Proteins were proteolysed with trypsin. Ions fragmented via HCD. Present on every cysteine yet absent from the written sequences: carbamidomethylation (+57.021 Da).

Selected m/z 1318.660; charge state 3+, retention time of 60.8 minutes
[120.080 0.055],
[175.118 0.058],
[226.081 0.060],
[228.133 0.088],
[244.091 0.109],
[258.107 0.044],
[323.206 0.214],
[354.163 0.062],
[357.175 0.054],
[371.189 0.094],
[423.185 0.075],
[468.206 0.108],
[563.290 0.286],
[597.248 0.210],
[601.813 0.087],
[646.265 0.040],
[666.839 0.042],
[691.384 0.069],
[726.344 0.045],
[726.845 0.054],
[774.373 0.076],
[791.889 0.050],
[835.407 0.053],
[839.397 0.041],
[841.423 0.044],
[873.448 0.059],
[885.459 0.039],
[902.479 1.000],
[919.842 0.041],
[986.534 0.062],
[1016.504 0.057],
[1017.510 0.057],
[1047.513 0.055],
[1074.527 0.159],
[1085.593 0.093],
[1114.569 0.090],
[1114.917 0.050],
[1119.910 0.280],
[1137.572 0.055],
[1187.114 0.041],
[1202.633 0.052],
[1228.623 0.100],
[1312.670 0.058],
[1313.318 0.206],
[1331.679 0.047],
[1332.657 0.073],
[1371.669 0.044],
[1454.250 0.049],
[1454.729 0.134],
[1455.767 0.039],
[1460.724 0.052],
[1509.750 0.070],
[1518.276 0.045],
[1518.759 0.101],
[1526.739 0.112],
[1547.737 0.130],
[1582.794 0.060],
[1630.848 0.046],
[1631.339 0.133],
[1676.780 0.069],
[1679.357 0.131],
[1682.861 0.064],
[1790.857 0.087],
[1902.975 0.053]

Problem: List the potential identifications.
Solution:
1. (pyro)-QELNEPPKQSTSFLVLQEILESEEKGDPNKPSGFR, probability 99%

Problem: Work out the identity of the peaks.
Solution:
y8: 902.479
y5: 563.290
int PPK: 323.206
b5: 597.248
y10: 1074.527
y29++ isotope: 1631.339
y30++: 1679.357
y14: 1547.737
b27++: 1526.739
int NE: 244.091
b4: 468.206
int LQE: 371.189
int LN: 228.133
y11++: 601.813
y14++: 774.373
int STSF: 423.185
y27-NH3++: 1509.750
y15: 1676.780
y6: 691.384
b3: 354.163
b14: 1582.794
int NE-H2O: 226.081
y1: 175.118
parent-H2O+++: 1312.670
y9: 1017.510
y18++: 1016.504
b9: 1047.513
immonium F: 120.080
b13-NH3++: 726.845
int ELN: 357.175
y17: 1902.975
y13: 1460.724
y11: 1202.633
b14++: 791.889
y26++: 1454.250
y12: 1331.679
y29++: 1630.848
y27++: 1518.276
b13-H2O++: 726.344
int QE: 258.107
b15++: 841.423
y8-NH3: 885.459

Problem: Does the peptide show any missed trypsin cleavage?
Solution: 2 left uncut: after K8 and K25.

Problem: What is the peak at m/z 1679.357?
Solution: The peak at m/z 1679.357 is the ion y30++, which here means the last 30 residues (PPKQSTSFLVLQEILESEEKGDPNKPSGFR), charge 2+.